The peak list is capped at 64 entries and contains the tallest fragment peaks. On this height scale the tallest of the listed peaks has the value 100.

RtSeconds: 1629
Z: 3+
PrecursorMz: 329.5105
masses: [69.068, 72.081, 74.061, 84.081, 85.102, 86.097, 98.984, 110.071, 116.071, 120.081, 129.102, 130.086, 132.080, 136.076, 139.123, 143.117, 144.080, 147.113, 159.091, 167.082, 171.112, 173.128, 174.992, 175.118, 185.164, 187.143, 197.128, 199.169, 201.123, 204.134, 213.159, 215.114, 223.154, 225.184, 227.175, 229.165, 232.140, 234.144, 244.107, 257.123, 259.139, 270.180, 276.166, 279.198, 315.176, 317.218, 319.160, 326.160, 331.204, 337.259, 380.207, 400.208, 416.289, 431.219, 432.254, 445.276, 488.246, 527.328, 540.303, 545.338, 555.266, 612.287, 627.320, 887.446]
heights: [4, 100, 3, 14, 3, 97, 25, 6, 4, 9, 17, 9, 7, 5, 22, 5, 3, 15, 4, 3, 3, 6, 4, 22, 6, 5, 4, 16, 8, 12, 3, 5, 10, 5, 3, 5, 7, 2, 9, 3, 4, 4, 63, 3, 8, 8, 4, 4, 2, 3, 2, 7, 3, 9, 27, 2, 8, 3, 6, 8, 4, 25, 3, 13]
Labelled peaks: y1 at 175.118, y2 at 276.166, y4 at 488.246, y7 at 887.446, y2-NH3 at 259.139, y5-NH3 at 627.320, a2 at 129.102, a3 at 315.176, int GWR at 400.208, int WRPD at 555.266, immonium V at 72.081, immonium T at 74.061, immonium W at 159.091
Peptide: VGWRPDTR [0.95]
Molecular formula: C43H67N15O12
Error: +0.3 ppm
Explained intensity: 36%
Bonds covered: 4 of 7
Measured neutral mass: 985.510 Da
Order not shown by the fragments: G2-R4, P5-D6

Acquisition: Source organism: Schistosoma mansoni. Conditions of this sample: material: male head; time: adult, 45 days after mouse infection; sex: male. Digestion of the proteins employed trypsin.